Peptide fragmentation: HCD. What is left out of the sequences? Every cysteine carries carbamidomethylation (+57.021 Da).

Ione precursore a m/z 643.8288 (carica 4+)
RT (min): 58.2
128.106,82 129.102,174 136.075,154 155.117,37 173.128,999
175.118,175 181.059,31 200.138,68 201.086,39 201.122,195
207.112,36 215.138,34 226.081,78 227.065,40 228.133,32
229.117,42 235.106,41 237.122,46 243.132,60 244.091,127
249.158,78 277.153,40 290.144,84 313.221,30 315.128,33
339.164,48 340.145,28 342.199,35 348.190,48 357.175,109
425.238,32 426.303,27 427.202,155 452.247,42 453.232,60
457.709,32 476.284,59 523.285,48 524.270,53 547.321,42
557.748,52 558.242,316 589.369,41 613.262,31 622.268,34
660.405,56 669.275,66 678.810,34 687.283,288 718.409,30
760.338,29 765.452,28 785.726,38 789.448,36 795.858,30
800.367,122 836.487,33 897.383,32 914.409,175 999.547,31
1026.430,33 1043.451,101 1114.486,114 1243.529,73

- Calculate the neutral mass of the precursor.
  M = (m/z − 1.00728) × 4 = 2571.286 Da.

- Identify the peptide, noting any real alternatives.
  IQELKEKIAYLEAENLEMHDR (confidence 0.98)

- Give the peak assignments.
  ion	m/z
imm. Y	136.075
y1	175.118
y2	290.144
internal KIA	313.221
internal AEN	315.128
internal ENL-H2O	339.164
internal IAY	348.190
internal ENL	357.175
y3	427.202
y7^2	457.709
internal KIAY	476.284
y9^2	557.748
y4	558.242
y10-H2O^2	613.262
y10^2	622.268
y5-H2O	669.275
y11^2	678.810
y5	687.283
y12^2	760.338
y13^2	795.858
y6	800.367
y7-NH3	897.383
y7	914.409
y8-NH3	1026.430
y8	1043.451
y9	1114.486
y10	1243.529

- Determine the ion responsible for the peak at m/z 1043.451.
  m/z 1043.451 corresponds to y8, i.e. the last 8 residues (ENLEMHDR), charge 1+.

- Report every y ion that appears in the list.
  y1, y2, y3, y4, y5, y6, y7, y8, y9, y10, y11, y12 and y13.

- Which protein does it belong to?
  Tuftelin (TUFT1, Q9NNX1), residues 323 to 343.

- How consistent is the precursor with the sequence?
  Computed m/z 643.8323, giving -5.5 ppm error.